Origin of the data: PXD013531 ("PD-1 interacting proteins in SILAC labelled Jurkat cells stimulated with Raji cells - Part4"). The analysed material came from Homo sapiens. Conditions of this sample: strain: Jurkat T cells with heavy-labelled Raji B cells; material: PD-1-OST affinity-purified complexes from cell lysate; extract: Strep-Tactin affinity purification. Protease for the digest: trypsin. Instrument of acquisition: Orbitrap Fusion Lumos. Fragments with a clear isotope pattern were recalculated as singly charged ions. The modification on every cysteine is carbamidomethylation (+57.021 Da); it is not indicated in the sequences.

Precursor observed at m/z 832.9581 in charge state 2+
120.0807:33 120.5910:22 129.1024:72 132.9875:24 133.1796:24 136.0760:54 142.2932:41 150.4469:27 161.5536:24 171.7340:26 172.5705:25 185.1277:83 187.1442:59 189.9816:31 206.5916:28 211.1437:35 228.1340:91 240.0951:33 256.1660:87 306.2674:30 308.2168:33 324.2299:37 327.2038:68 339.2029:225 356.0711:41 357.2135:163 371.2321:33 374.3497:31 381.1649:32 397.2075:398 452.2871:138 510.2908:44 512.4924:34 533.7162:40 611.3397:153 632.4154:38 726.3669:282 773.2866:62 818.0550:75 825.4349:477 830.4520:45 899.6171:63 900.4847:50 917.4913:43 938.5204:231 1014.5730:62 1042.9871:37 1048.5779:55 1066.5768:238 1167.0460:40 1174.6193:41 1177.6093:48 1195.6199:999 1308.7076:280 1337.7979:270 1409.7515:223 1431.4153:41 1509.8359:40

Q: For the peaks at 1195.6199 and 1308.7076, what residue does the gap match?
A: With a residue mass of 113.0841, leucine or isoleucine (L/I) matches the gap of 113.0877.

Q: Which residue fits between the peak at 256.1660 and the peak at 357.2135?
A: With a residue mass of 101.0477, threonine (T) matches the gap of 101.0475.

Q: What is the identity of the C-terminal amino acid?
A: Arginine [R].

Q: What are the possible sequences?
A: {"GVVTIEQIVDTLPDR(+10.01)": "near certain"}

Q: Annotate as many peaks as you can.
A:
- y10, 1195.6199
- y7, 825.4349
- y3, 397.2075
- y6, 726.3669
- y11, 1308.7076
- y9, 1066.5768
- y8, 938.5204
- b4-H2O, 339.2029
- y12, 1409.7515
- b4, 357.2135
- y5, 611.3397
- b5-H2O, 452.2871
- b3, 256.1660
- y1, 185.1277
- a2, 129.1024
- y10-H2O, 1177.6093
- y4, 510.2908
- internal LP, 211.1437